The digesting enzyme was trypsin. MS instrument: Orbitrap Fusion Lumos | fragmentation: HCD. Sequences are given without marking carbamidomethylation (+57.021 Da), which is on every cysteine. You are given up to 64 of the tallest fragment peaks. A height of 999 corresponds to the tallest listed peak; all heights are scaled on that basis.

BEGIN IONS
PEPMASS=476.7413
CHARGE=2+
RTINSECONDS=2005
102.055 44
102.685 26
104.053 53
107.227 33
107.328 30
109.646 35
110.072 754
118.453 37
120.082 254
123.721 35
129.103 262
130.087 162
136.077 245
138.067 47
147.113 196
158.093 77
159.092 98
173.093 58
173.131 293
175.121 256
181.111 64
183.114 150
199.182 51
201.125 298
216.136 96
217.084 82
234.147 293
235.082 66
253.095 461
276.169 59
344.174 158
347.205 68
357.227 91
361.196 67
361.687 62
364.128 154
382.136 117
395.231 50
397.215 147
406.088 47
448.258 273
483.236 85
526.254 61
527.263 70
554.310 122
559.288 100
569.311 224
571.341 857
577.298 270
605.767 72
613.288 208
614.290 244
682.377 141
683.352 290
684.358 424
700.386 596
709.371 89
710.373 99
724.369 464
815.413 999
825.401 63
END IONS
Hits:
- HDEPIWR: 0.99
Modifications: none | Molecular formula: C43H61N13O12 | Mass error: +12.4 ppm | Intensity explained: 46% | Cleavages seen: 4 of 6 | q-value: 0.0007 | Precursor neutral mass: 951.468 Da | Residues the ladder does not order: P4-W6
Peak identities:
102.055	E immonium
110.072	H immonium
158.093	y1-NH3+
159.092	W immonium
175.121	y1+
235.082	b2-H2O+
253.095	b2+
344.174	y2-NH3+
364.128	b3-H2O+
382.136	b3+
554.310	y4-NH3+
571.341	y4+
682.377	y5-H2O+
683.352	y5-NH3+
700.386	y5+
815.413	y6+